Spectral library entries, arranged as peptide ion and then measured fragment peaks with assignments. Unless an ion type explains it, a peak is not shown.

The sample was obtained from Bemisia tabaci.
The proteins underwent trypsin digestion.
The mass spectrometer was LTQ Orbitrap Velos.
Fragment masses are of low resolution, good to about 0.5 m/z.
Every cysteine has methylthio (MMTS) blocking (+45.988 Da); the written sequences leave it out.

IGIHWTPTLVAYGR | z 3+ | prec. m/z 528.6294
232.16  4 y2
283.47  11 y5^2
395.45  49 y3
396.45  9 y3 isotope
439.01  12 y8^2
444.95  9 b8-H2O^2
454.05  14 b8^2
466.32  100 y4
467.41  21 y4 isotope
501.43  46 b9-H2O^2
510.43  64 b9^2
522.70  10 parent-H2O^3
550.94  29 b10-H2O^2
559.93  78 b10^2
565.25  50 y5
566.22  13 y5 isotope
586.54  14 b11-H2O^2
595.48  47 b11^2
677.05  8 b12^2
678.18  12 y6
708.35  9 b6
709.51  2 b6 isotope
906.49  12 b8
907.35  4 b8 isotope
1019.38  17 b9
1020.45  8 b9 isotope
ID confidence: very strong, 99%

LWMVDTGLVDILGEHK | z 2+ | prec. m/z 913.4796
431.38  26 b3
470.33  23 y4
530.28  7 b4
583.36  22 y5
645.41  10 b5
648.81  7 y12^2
696.42  57 y6
697.44  11 y6 isotope
728.43  6 b6-H2O
746.41  14 b6
764.11  100 y14^2
785.34  9 b7-H2O
803.41  11 b7
811.44  74 y7
812.45  17 y7 isotope
857.08  33 y15^2
892.41  24 y8-H2O
893.57  10 y8-H2O isotope
898.41  19 b8-H2O
899.54  10 b8-H2O isotope
904.23  27 parent-H2O^2
997.45  10 b9-H2O
1015.29  24 b9
1016.44  7 b9 isotope
1023.51  25 y9
1024.53  14 y9 isotope
1063.48  9 y10-NH3
1080.48  85 y10
1081.54  33 y10 isotope
1130.41  17 b10
1131.36  7 b10 isotope
1181.53  77 y11
1182.59  32 y11 isotope
1225.44  7 b11-H2O
1243.69  9 b11
1244.64  7 b11 isotope
1278.54  14 y12-H2O
1296.52  96 y12
1297.49  49 y12 isotope
1356.55  9 b12
1378.53  7 y13-NH3
1395.57  41 y13
1396.55  20 y13 isotope
1526.54  34 y14
1527.61  20 y14 isotope
ID confidence: very strong, 99%

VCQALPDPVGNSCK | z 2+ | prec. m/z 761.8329
533.18  6 a5
544.18  6 b5-NH3
554.23  4 y5
555.26  1 y5 isotope
561.15  24 b5
562.25  4 b5 isotope
573.65  15 y11^2
637.75  3 y12^2
750.13  7 y7
753.02  26 parent-H2O^2
865.22  2 y8
951.40  5 b9-H2O
962.26  100 y9
963.28  29 y9 isotope
969.33  2 b9
1075.29  6 y10
1076.42  3 y10 isotope
1146.29  4 y11
1147.39  1 y11 isotope
ID confidence: very strong, 99%

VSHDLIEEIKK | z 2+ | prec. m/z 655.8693
499.25  3 y4-H2O
517.41  8 y4
518.40  3 y4 isotope
552.23  10 b5
562.97  100 y9^2
606.32  27 y10^2
628.41  4 y5-H2O
629.34  95 y5-NH3
646.71  53 parent-H2O^2
665.45  5 b6
666.63  3 b6 isotope
759.47  20 y6
760.58  5 y6 isotope
794.41  6 b7
795.50  3 b7 isotope
854.47  5 y7-H2O
872.51  16 y7
873.57  8 y7 isotope
923.37  13 b8
924.43  5 b8 isotope
987.46  23 y8
988.43  10 y8 isotope
1036.35  17 b9
1037.49  12 b9 isotope
1124.55  2 y9
ID confidence: very strong, 99%